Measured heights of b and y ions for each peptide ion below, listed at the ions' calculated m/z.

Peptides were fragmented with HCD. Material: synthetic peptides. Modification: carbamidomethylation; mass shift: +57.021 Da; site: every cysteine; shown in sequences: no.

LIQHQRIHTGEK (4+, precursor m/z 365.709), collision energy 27
147.113(19) y1; 217.616(9) y4++; 227.175(9) b2; 333.177(13) y3; 369.200(40) y9+++; 411.886(11) y10+++; 434.225(18) y4; 449.581(94) y11+++; 484.767(39) y8++; 553.297(100) y9++
617.326(26) y10++

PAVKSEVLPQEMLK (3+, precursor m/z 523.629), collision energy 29
147.113(8) y1; 169.097(7) b2; 242.150(11) b5++; 260.197(3) y2; 268.166(5) b3; 306.671(3) b6++; 356.205(14) b7++; 373.199(45) y6++; 391.237(4) y3; 396.261(3) b4
412.747(9) b8++; 429.741(4) y7++; 520.280(6) y4; 587.313(1) y10++; 589.824(3) b11++; 612.335(8) b6; 648.339(9) y5; 651.360(4) y11++; 711.404(33) b7; 736.413(4) y13++
745.391(100) y6; 824.488(12) b8; 858.475(8) y7; 957.544(1) y8; 1173.618(2) y10

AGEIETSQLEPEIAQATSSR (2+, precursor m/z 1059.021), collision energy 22
129.066(1) b2; 175.119(1) y1; 258.108(1) b3; 262.151(1) y2; 349.183(2) y3; 371.193(1) b4; 450.231(2) y4; 500.235(2) b5; 521.268(2) y5; 601.283(2) b6
649.326(2) y6; 688.315(2) b7; 715.368(1) y13++; 720.363(4) y7; 816.373(4) b8; 833.448(1) y8; 873.929(1) y16++; 929.457(7) b9; 930.471(3) y17++; 962.490(1) y9
994.992(1) y18++; 1058.500(11) b10; 1059.543(100) y10; 1188.585(9) y11; 1284.595(1) b12; 1301.670(5) y12; 1397.679(1) b13; 1429.728(2) y13; 1468.717(1) b14; 1516.760(2) y14
1596.775(1) b15; 1617.808(1) y15; 1667.812(1) b16; 1746.850(1) y16; 1768.860(1) b17

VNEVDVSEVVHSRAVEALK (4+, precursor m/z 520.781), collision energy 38
147.113(73) y1; 214.119(52) b2; 260.197(34) y2; 331.234(28) y3; 343.161(40) b3; 437.261(10) y8++; 460.277(11) y4; 475.600(2) y13+++; 505.791(44) y9++; 555.325(43) y10++
557.257(9) b5; 604.859(48) y11++; 630.382(6) y6; 669.380(27) y12++; 712.896(100) y13++; 762.431(18) y14++; 786.483(6) y7; 819.944(39) y15++; 869.478(11) y16++; 873.515(29) y8
1010.574(44) y9; 1109.643(23) y10; 1208.711(10) y11; 1424.786(6) y13

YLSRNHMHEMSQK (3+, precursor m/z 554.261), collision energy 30
147.113(58) y1; 380.176(43) y6++; 386.198(46) b6++; 445.697(14) y7++; 451.719(27) b7++; 493.244(13) y4; 520.248(34) b8++; 584.769(100) b9++; 622.286(15) y5; 634.331(11) b5
650.290(81) b10++; 692.814(81) y11++; 693.806(56) b11++; 757.835(43) b12++; 759.345(99) y6; 771.390(71) b6; 902.430(71) b7

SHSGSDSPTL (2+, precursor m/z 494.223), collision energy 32
132.102(35) y1; 225.098(55) b2; 233.150(11) y2; 312.130(16) b3; 329.625(5) b7++; 330.202(21) y3; 369.152(11) b4; 378.151(6) b8++; 428.675(3) b9++; 456.184(5) b5
571.211(28) b6; 658.243(100) b7; 856.343(12) b9

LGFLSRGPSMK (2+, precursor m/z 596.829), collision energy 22
147.113(100) y1; 278.153(39) y2; 318.181(49) b3; 438.242(27) y8++; 511.776(97) y9++; 540.287(83) y10++; 762.393(68) y7; 875.477(26) y8; 1046.545(77) b10

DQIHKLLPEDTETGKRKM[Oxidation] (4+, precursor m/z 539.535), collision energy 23
166.053(4) y1; 244.093(14) b2; 357.177(3) b3; 368.211(7) b6++; 368.710(8) y6++; 424.753(52) b7++; 436.547(50) y11+++; 473.279(2) b8++; 474.242(3) y12+++; 483.755(3) y8++
541.269(4) y9++; 554.635(3) y14+++; 595.314(3) b10++; 600.321(15) y15+++; 605.790(7) y10++; 622.331(5) b5; 638.016(26) y16+++; 654.317(100) y11++; 664.029(5) b17+++; 710.859(6) y12++
735.415(6) b6; 767.401(3) y13++; 848.499(12) b7

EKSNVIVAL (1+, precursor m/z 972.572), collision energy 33
258.145(61) b2; 558.288(81) b5; 671.372(100) b6; 770.441(40) b7; 841.478(40) b8

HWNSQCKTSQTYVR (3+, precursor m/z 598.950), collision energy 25
175.119(10) y1; 324.146(32) b2; 427.722(5) y7++; 437.251(9) y3; 521.730(18) b8++; 538.298(16) y4; 565.246(6) b9++; 571.785(15) y9++; 653.279(12) b5; 666.357(15) y5
679.330(19) y11++; 736.352(88) y12++; 753.389(38) y6; 761.331(6) b12++; 813.310(17) b6; 829.391(100) y13++; 854.437(50) y7; 941.405(7) b7; 982.532(9) y8

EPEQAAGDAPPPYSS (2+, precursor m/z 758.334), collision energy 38
106.050(6) y1; 193.082(16) y2; 227.103(20) b2; 356.145(8) y3; 453.198(24) y4; 484.204(3) b4; 550.251(100) y5; 555.241(9) b5; 626.278(9) b6; 647.304(35) y6
683.299(5) b7; 798.326(32) b8; 869.364(97) b9